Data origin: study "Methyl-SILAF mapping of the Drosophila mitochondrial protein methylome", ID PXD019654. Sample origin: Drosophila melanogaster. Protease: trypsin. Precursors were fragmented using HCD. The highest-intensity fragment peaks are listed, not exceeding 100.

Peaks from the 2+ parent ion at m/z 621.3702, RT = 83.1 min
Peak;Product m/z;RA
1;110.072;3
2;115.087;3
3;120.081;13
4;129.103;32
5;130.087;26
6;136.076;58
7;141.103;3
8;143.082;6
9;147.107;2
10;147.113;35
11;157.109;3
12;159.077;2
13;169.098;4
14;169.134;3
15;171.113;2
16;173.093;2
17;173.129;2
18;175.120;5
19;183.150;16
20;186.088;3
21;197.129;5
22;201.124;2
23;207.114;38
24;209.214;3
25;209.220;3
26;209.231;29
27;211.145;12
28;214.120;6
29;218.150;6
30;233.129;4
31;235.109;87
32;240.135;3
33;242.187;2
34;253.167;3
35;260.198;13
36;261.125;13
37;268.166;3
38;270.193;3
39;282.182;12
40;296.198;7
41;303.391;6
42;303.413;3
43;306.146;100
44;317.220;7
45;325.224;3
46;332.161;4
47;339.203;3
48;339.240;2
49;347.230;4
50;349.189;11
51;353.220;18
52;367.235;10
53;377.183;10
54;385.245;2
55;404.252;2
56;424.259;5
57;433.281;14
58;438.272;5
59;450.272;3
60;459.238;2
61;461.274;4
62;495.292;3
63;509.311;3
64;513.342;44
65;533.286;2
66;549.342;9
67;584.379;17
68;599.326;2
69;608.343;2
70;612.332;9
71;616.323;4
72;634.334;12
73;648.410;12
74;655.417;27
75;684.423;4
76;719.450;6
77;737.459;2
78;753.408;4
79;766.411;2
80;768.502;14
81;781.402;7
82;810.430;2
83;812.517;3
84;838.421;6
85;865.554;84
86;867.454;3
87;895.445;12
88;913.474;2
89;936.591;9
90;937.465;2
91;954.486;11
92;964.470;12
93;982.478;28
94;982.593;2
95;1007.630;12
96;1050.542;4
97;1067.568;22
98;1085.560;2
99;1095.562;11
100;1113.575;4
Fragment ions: 147.113 (y1 +K), 218.150 (y2 +A), 317.220 (y3 +V), 513.342 (y5 +PV), 584.379 (y6 +A), 655.417 (y7 +A), 768.502 (y8 +L), 865.554 (y9 +P), 433.281 (y9²⁺), 936.591 (y10 +A), 1007.630 (y11 +A), 235.109 (b2 +YA), 306.146 (b3 +A), 377.183 (b4 +A), 129.103 (y1-H2O), 130.087 (y1-NH3), 201.124 (y2-NH3), 207.114 (a2), 349.189 (a4), 115.087 (internal-AA-CO), 141.103 (internal-AP-CO), 143.082 (internal-AA), 169.098 (internal-AP), 169.134 (internal-PV-CO), 171.113 (internal-VA), 183.150 (internal-PL-CO), 197.129 (internal-PV), 211.145 (internal-PL), 214.120 (internal-AAA), 240.135 (internal-AAP), 268.166 (internal-APV), 282.182 (internal-APL), 296.198 (internal-PVV), 339.203 (internal-AAPV), 353.220 (internal-AAPL), 367.235 (internal-APVV), 450.272 (internal-PLAAP), 549.342 (internal-PLAAPV), 136.076 (immonium Y)
Best hit: YAAAPLAAPVVAK
Confidence in the match: 0.99
Formula: C59H96N14O15
Monoisotopic mass: 1240.7180 Da
Intensity explained: 69%
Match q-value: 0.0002
Stretches of unproven order: Y1-A2, P9-V10